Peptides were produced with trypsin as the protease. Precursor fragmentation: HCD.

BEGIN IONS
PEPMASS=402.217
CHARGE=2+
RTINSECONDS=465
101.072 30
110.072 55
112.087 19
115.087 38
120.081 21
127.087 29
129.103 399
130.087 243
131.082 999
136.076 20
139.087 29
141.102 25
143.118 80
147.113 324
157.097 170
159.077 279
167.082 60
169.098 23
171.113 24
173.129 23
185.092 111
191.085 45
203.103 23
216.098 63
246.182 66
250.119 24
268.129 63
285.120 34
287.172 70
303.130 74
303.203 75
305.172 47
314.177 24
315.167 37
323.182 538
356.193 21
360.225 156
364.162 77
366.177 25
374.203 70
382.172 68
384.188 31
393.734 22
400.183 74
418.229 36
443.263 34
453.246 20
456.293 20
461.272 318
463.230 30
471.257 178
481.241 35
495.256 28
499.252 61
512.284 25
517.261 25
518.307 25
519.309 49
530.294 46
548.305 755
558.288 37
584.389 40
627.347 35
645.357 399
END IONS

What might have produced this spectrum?
* SAPSTGGVK, secure, 99%

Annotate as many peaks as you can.
131.082 = a2 | 548.305 = y6 | 323.182 = y7^2 | 129.103 = y1-H2O | 645.357 = y7 | 147.113 = y1 | 461.272 = y5 | 159.077 = b2 | 130.087 = y1-NH3 | 157.097 = GV internal | 360.225 = y4 | 185.092 = PS internal | 303.203 = y3 | 400.183 = PSTGG internal | 303.130 = STGG internal | 246.182 = y2 | 216.098 = TGG internal | 499.252 = PSTGGV internal | 167.082 = PS-H2O internal | 530.294 = y6-H2O | 315.167 = TGGV internal | 627.347 = y7-H2O | 443.263 = y5-H2O | 141.102 = AP-CO internal | 314.177 = y7-H2O^2 | 169.098 = AP internal

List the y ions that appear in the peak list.
y1, y2, y3, y4, y5, y6 and y7.

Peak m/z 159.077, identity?
The ion observed at m/z 159.077 is b2. It represents the first 2 residues (SA), charge 1+.